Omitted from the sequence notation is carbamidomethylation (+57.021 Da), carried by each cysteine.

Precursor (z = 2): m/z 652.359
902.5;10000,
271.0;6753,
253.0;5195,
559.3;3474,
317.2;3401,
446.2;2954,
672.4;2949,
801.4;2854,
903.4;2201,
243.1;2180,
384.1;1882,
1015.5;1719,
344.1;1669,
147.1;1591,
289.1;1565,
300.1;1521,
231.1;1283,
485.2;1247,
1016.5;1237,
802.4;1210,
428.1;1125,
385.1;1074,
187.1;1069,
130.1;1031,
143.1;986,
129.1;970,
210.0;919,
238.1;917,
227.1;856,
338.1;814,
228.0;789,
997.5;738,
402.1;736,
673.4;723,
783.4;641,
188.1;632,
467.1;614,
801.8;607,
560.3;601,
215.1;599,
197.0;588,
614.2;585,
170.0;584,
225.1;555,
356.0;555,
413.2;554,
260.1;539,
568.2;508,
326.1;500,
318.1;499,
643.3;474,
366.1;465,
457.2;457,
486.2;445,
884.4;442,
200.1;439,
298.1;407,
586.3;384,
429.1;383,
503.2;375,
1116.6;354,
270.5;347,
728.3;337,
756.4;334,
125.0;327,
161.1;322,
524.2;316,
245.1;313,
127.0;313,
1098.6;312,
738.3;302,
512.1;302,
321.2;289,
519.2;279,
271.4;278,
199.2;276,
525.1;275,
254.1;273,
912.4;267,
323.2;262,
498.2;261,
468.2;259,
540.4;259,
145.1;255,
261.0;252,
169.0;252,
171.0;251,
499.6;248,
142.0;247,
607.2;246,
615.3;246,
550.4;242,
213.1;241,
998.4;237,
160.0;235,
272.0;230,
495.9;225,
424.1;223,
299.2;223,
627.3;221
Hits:
- (+43.01)-GSTLTEILEGLK [fairly confident]
Molecular formula: C56H98N14O21 | Theoretical neutral mass: 1302.7031 Da | Backbone bonds with an ion: 10 of 11 | Observed mass: 1302.703 Da | Order not fixed by the main ion series: G1-S2
Peaks accounted for:
y1-H2O+: 129.1
y1-NH3+: 130.1
y1+: 147.1
a2+: 160.0
b2-H2O+: 170.0
b2+: 188.1
y2-NH3+: 243.1
y2+: 260.1
b3-H2O+: 271.0
b3+: 289.1
y3-NH3+: 300.1
y3+: 317.2
b4-H2O+: 384.1
b4+: 402.1
y4+: 446.2
b5-H2O+: 485.2
b5+: 503.2
y5+: 559.3
y5+ iso1: 560.3
b6-H2O+: 614.2
b6-H2O+ iso1: 615.3
y6+: 672.4
y6+ iso1: 673.4
y7-H2O+: 783.4
y7+: 801.4
y8+: 902.5
y8+ iso1: 903.4
y9-H2O+: 997.5
y9-H2O+ iso1: 998.4
y9+: 1015.5
y9+ iso1: 1016.5
y10+: 1116.6

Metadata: Proteins were digested with trypsin. The peptide ions were fragmented by HCD. Expect fragment mass errors of up to 0.5 m/z.